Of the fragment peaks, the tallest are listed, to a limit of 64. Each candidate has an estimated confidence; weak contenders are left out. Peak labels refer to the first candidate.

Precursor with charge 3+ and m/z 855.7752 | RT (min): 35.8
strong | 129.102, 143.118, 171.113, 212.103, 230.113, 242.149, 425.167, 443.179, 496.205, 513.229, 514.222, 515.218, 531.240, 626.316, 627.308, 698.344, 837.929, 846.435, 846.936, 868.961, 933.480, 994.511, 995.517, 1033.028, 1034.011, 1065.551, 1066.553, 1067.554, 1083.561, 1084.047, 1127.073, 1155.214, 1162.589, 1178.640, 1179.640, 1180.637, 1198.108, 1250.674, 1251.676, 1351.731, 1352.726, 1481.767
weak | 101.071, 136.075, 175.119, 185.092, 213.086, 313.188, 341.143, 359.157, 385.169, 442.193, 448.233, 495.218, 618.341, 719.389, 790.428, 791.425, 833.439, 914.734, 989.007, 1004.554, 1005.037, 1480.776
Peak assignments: y21^2+ 1127.073, b3 242.149, a2 143.118, y19^2+ 1033.028, y20^2+ 1083.561, b2 171.113, y17^2+ 933.480, y22^2+ 1162.589, y23^2+ 1198.108, y16^2+ 868.961, y1-H2O 129.102, immonium Q 101.071, b4 313.188, y15^2+ 833.439, y18-NH3^2+ 989.007, immonium Y 136.075
Potential peptides:
- GIAASTAQEAAQTARNMGLSQYVVK [fairly confident]
Elemental formula: C108H181N33O37S
Monoisotopic mass: 2564.3017 Da
Share of listed intensity explained: 20%
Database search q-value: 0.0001
Species: Akkermansia muciniphila
Neutral mass: 2564.304 Da
Order not shown by the fragments: G1-I2, A7-Q8, A11-K25
Another precursor seems to contribute: QTETAIAFGATGIGLCR [z=2] - y1 175.119, b2 230.113, b3 359.157, y4 448.233, b5 531.240, y6 618.341, y7 719.389, y8 790.428, y10 994.511, y11 1065.551, y12 1178.640

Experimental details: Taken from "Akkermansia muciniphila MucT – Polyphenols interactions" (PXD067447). Sample organism: Akkermansia muciniphila ATCC BAA-835. Recorded for this sample: strain: MucT (ATCC BAA-835); material: cells; medium: basal medium; treatment: vehicle control; time: 12 h. Digestion was done with trypsin. MS instrument: Orbitrap Exploris 480 | fragmentation: HCD.